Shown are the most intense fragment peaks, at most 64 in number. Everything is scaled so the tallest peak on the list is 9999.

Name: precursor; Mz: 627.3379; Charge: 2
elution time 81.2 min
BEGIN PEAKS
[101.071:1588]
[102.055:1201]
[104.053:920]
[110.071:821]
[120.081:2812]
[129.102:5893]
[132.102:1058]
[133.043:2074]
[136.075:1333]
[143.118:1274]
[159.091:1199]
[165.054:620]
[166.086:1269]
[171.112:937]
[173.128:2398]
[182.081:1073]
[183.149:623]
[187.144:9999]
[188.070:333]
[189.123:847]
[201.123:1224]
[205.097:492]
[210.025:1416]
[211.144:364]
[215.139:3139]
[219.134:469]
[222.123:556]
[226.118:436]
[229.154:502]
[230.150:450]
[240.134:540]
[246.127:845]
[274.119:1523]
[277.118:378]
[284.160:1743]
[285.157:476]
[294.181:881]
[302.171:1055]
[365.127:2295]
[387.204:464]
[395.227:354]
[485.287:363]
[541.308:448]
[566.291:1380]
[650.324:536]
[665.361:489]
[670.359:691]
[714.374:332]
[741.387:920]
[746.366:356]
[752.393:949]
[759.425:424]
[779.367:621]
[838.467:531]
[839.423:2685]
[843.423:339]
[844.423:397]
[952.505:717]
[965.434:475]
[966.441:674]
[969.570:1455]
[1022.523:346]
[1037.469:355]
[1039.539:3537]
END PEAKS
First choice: TLSLSSVGNTKF [0.99]
PTMs: none
Theoretical neutral mass: 1252.6663 Da
Matched intensity: 46%
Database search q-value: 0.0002
Source protein: Anillin (ANLN, Q9NQW6)
Stretches of unproven order: T1-L2, G8-N9
Identified fragments:
187.144,a(2)
1039.539,y(10)
215.139,b(2)
120.081,immonium F
839.423,y(8)
173.128,internal LS-CO
284.160,b(3)-H2O
566.291,y(5)
166.086,y(1)
201.123,internal LS
302.171,b(3)
752.393,y(7)
294.181,y(2)
952.505,y(9)
665.361,y(6)
230.150,internal TK
395.227,y(3)

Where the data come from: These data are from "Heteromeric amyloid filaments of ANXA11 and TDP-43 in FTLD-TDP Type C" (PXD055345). The sample material stems from Homo sapiens. Sarkosyl-insoluble filaments, HFIP disassembly, urea, reduction/alkylation, chymotrypsin digestion, STAGE-tip fractionation (5-60% MeCN), nanoLC C18, Q Exactive Plus, DDA top15. Sample conditions: material: prefrontal cortex, sarkosyl-insoluble filament extract; clinical group: FTLD-TDP type C; extract: sarkosyl-insoluble, chymotrypsin digest; fraction: 4. Digestion of the proteins employed chymotrypsin. Spectra were acquired by HCD fragmentation; the instrument was Q Exactive Plus.